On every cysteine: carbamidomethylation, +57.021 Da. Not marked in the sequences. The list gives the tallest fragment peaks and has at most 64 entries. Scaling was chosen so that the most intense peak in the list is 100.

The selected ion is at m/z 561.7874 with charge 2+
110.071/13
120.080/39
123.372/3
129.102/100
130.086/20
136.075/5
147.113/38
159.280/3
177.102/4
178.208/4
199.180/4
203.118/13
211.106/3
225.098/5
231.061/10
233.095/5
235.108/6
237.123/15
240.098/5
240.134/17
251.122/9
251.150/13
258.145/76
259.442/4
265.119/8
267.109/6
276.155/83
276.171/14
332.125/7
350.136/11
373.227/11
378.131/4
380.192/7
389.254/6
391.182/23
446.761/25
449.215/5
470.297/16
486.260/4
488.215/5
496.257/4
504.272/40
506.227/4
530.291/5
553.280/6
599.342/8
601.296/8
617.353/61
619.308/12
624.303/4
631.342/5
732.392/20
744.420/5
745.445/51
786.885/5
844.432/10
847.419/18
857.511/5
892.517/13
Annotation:
120.080 → imm(F)
129.102 → y1-H2O
130.086 → y1-NH3
147.113 → y1
231.061 → b2
258.145 → y2-H2O
276.155 → y2
276.171 → FK internal
350.136 → a3
373.227 → y6^2
378.131 → b3
389.254 → FKL internal
391.182 → y3
446.761 → y7^2
470.297 → KLID internal
486.260 → y4-H2O
488.215 → b4-H2O
504.272 → y4
506.227 → b4
553.280 → precursor-NH3^2
599.342 → y5-H2O
601.296 → b5-H2O
617.353 → y5
619.308 → b5
732.392 → b6
745.445 → y6
847.419 → b7
892.517 → y7
Putative IDs:
1. DN(deam)FKLIDEK 0.98
PTMs: deamidation on N2
Formula: C50H79N11O18
Monoisotopic mass: 1121.5605 Da
Bonds covered: 7 of 8
Observed mass: 1121.560 Da

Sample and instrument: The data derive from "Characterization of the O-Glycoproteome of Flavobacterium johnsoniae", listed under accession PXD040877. Sample organism: Flavobacterium johnsoniae UW101. Recorded for this sample: strain: UW101; extract: SDS-PAGE gel bands, trypsin digest. For digestion, trypsin was used. Recorded on Orbitrap Fusion Lumos.